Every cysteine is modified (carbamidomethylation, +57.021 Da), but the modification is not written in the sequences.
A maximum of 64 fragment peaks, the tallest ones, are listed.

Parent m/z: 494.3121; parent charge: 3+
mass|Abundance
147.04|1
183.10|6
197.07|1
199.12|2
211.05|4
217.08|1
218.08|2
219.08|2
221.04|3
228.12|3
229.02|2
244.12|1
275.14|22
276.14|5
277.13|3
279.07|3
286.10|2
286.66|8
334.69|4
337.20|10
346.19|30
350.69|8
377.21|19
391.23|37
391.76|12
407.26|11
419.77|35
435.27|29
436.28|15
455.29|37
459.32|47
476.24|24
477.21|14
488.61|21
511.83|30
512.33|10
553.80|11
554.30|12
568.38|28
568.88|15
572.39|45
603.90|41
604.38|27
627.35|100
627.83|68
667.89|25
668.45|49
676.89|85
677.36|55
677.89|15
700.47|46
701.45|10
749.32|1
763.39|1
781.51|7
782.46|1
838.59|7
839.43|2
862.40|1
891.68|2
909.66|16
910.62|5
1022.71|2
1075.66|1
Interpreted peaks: 218.08 (y2), 275.14 (y3), 346.19 (y4), 459.32 (y5), 572.39 (y6), 286.66 (y6^2+), 700.47 (y8), 350.69 (y8^2+), 407.26 (y9^2+), 668.45 (b6), 334.69 (b6^2+), 781.51 (b7), 391.23 (b7^2+), 838.59 (b8), 419.77 (b8^2+), 909.66 (b9), 455.29 (b9^2+), 1022.71 (b10), 511.83 (b10^2+), 568.38 (b11^2+), 603.90 (b12^2+), 667.89 (b14^2+), 554.30 (y6-H2O), 488.61 (precursor-H2O^3+), 701.45 (y8 M+1), 782.46 (b7 M+1), 839.43 (b8 M+1), 910.62 (b9 M+1)
Best match: RLLGLDLGALIAGAK
Estimated confidence: almost certain
PTMs: none
Molecular formula: C67H121N19O18
Calculated monoisotopic mass: 1479.9137 Da
Cleavages seen: 9 of 14
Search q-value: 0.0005
Protein match: Chaperone protein ClpB (clpB, A0A1E7YLA4)
Position in protein: 236-250
Species: Acidithiobacillus caldus
Order not fixed by the main ion series: R1-D6

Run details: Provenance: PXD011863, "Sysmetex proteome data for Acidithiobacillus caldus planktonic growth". Material from Acidithiobacillus caldus was analysed. Sample details: material: planktonic cells. The protease used was trypsin. Mass spectrometer used: LTQ Orbitrap Elite. MS2 resolution: low (0.5 m/z tolerance).